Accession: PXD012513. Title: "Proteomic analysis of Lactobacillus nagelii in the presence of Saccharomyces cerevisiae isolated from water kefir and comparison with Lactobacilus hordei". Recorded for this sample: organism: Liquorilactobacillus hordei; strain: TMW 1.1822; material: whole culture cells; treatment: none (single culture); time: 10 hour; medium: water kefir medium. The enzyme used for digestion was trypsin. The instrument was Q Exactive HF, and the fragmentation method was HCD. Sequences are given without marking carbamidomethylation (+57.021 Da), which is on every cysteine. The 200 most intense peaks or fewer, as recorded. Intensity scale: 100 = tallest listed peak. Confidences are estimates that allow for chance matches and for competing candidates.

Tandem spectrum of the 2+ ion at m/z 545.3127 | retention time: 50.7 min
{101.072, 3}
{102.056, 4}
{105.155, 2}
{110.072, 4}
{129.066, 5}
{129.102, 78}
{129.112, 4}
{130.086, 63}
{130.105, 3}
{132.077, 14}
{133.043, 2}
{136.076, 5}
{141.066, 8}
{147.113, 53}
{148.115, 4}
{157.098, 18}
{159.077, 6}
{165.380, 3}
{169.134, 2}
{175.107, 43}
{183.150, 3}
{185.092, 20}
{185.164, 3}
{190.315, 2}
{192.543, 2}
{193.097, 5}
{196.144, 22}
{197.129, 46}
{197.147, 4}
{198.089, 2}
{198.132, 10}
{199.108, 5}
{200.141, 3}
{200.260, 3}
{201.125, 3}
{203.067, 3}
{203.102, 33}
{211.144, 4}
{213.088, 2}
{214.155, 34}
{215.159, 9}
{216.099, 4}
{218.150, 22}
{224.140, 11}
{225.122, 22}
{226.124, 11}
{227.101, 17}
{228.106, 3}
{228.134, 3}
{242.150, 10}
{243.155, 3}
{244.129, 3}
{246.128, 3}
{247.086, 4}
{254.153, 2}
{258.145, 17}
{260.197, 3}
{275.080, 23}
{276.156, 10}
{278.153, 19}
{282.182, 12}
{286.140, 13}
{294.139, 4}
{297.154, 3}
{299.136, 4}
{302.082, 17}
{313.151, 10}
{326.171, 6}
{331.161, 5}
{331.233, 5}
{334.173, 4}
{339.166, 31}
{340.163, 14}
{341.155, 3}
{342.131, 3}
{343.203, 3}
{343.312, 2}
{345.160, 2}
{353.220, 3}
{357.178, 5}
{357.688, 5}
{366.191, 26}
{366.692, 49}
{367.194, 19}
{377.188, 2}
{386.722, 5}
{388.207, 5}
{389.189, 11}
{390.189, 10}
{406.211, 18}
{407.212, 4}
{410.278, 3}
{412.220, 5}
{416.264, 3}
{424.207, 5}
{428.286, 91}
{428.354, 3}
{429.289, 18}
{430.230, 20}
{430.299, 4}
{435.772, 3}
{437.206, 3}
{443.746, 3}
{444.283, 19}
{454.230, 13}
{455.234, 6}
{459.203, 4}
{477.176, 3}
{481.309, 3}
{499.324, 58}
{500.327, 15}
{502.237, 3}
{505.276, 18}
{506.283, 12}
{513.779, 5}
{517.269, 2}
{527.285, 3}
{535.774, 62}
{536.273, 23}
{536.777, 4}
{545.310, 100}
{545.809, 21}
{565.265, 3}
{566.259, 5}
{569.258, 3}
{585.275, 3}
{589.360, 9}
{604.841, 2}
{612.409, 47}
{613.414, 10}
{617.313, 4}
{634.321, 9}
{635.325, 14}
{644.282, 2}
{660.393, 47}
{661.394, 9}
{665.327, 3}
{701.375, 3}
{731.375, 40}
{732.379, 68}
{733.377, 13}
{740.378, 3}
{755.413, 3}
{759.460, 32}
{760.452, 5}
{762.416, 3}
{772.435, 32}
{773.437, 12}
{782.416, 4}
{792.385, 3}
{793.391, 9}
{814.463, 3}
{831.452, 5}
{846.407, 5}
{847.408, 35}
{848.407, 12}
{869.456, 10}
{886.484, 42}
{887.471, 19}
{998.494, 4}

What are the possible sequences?
SDKVASLLEK (confidence 0.99)

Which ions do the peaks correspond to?
mz,ion
545.310,prec++
129.102,y1-H2O+
130.086,y1-NH3+
147.113,y1+
660.393,y6+
759.460,y7+
545.809,prec++ M+1
430.230,b4+
444.283,y8++
258.145,y2-H2O+
286.140,b6-NH3++
276.156,y2+
313.151,b3-H2O+
589.360,y5+
661.394,y6+ M+1
331.161,b3+
412.220,b4-H2O+
148.115,y1+ M+1
102.056,immonium E
814.463,b8+
435.772,y8-NH3++
203.067,b2+
701.375,b7+
130.105,y1-H2O+ M+1
Probable co-eluting peptide: QLDPEVQMK/2 at m/z 544.28, with b2+ 242.150, y2+ 278.153, b3+ 357.178, y3+ 406.211, b4+ 454.230, y5+ 634.321, y6+ 731.375, y7+ 846.407